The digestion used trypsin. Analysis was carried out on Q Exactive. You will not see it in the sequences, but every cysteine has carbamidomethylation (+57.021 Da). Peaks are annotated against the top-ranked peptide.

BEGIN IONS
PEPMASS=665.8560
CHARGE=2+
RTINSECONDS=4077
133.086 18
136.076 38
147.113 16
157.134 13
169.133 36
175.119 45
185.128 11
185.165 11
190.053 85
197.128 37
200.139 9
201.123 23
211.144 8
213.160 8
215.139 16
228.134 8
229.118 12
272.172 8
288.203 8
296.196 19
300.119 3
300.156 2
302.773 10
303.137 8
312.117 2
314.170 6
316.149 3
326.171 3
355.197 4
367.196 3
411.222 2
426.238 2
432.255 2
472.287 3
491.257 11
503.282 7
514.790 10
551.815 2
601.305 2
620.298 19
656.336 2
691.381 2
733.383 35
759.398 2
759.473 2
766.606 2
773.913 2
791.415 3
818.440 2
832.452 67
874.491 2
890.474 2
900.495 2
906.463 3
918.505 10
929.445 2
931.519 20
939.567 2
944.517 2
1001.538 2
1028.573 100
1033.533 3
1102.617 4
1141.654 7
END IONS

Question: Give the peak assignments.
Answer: 175.119 (y1 +R), 491.257 (y4 +QTS), 620.298 (y5 +E), 733.383 (y6 +I), 367.196 (y6++), 832.452 (y7 +V), 931.519 (y8 +V), 1028.573 (y9 +P), 514.790 (y9++), 1141.654 (y10 +I), 190.053 (b1 +[Acetyl]-M[Oxidation]), 303.137 (b2 +I), 169.133 (PV-CO internal), 185.165 (VI-CO internal), 197.128 (PV internal), 211.144 (IP internal), 213.160 (VI internal), 296.196 (PVV internal)

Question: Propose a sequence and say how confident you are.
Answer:
- [Acetyl]-M[Oxidation]IPVVIEQTSR | 0.99